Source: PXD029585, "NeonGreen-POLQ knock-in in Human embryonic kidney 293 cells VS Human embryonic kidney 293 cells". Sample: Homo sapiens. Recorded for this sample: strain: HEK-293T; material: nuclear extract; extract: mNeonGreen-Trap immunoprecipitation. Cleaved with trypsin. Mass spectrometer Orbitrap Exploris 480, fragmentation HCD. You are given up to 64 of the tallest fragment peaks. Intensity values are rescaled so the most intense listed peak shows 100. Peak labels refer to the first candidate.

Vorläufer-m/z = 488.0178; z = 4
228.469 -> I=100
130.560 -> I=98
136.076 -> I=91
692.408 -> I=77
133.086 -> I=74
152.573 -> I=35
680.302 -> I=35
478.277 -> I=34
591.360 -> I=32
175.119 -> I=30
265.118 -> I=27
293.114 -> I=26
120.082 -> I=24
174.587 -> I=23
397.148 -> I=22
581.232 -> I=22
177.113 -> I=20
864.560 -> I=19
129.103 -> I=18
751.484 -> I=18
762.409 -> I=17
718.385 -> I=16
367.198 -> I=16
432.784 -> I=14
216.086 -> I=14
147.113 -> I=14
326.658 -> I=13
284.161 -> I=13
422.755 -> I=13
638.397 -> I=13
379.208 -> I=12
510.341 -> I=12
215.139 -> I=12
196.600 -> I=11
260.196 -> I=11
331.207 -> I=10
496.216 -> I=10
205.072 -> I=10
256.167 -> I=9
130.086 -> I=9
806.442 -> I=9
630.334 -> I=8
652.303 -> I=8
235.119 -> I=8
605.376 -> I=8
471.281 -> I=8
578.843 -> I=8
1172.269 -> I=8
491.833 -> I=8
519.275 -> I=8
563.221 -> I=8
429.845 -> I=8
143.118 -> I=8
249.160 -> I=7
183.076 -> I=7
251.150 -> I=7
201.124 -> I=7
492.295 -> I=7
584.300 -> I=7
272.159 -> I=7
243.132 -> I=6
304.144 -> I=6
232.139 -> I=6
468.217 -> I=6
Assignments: y1 147.113, y2 260.196, y4 510.341, y5 638.397, y6 751.484, y7 864.560, y7^2 432.784, y9^2 578.843, b6 581.232, b7 680.302, y1-H2O 129.103, y1-NH3 130.086, b3-H2O 304.144, b3-H2O^2 152.573, b6-H2O 563.221, a7 652.303, internal LQH 379.208, internal HSGD 397.148, internal LLQH 492.295, imm Y 136.076
Match: SPHSGDVLYELLQHILK [0.99]
Modifications: none; Monoisotopic mass: 1948.0418 Da; Precursor error: +0.1 ppm; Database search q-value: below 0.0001; Organism: Homo sapiens; Precursor neutral mass: 1948.042 Da